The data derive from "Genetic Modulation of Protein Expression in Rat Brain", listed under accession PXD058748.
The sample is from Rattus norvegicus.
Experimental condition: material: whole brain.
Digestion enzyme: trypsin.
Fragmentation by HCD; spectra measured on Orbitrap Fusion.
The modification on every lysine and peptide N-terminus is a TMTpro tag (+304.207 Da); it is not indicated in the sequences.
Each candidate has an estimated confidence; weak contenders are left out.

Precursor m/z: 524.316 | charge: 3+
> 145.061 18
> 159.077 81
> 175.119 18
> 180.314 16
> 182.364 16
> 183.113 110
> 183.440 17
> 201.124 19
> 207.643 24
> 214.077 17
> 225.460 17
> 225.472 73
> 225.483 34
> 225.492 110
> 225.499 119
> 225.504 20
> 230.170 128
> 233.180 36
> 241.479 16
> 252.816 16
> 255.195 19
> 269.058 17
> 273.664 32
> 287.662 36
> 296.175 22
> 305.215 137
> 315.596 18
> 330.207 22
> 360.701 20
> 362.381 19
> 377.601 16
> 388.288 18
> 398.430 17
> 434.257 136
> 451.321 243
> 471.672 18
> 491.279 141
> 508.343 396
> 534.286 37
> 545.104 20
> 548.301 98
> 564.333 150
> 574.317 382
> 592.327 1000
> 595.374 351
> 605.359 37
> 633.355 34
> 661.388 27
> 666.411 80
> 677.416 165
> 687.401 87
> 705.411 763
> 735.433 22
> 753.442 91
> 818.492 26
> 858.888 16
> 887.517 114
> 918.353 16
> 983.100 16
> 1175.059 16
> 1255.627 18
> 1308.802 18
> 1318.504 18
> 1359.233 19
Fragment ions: 451.321 [y1] | 508.343 [y2] | 595.374 [y3] | 666.411 [y4] | 753.442 [y5] | 434.257 [b1] | 491.279 [b2] | 592.327 [b3] | 705.411 [b4] | 818.492 [b5] | 735.433 [y5-H2O] | 574.317 [b3-H2O] | 687.401 [b4-H2O] | 887.517 [b6-H2O] | 564.333 [a3] | 677.416 [a4] | 145.061 [int(SG)] | 159.077 [int(GT)] | 183.113 [int(LS-H2O)] | 201.124 [int(LS)] | 305.215 [whole tag]
Sequence: EGTLLSASGK, firm
Elemental formula: C56[13C]14H121N13[15N]4O22; Theoretical neutral mass: 1569.9223 Da; Share of listed intensity explained: 77%; Observed mass: 1569.926 Da; Order not fixed by the main ion series: none